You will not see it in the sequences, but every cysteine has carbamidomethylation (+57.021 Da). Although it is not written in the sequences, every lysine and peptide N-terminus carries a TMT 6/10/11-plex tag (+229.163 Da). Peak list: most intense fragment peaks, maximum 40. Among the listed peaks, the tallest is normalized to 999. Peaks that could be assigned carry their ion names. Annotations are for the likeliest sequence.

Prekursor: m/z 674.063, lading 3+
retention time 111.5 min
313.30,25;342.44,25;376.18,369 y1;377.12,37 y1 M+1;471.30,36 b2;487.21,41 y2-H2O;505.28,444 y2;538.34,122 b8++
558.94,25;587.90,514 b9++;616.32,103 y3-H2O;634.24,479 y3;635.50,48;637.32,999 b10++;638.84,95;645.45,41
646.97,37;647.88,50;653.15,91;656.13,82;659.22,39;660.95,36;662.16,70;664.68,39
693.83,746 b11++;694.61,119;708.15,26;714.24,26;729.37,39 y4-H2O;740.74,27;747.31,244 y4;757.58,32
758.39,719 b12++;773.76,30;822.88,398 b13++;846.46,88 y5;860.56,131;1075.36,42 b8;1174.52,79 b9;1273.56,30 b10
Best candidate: IQAAEYGLVVLEEK
Reliability: 0.99
Chemical formula: C87[13C]8H156N18[15N]2O27
Calculated mass: 2019.1658 Da
Intensity explained: 83%
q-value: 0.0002
Protein match: Protein bicaudal D homolog 1 (Bicd1, Q8BR07)
Measured neutral mass: 2019.167 Da
Residues whose order the peaks leave open: I1-Q2, A3-L8

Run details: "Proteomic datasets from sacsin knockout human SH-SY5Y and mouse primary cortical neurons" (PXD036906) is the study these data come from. Organism(s): Mus musculus. The protein sample was treated with trypsin for digestion. The method of fragmentation was CID. Fragment m/z values are accurate only to about 0.5.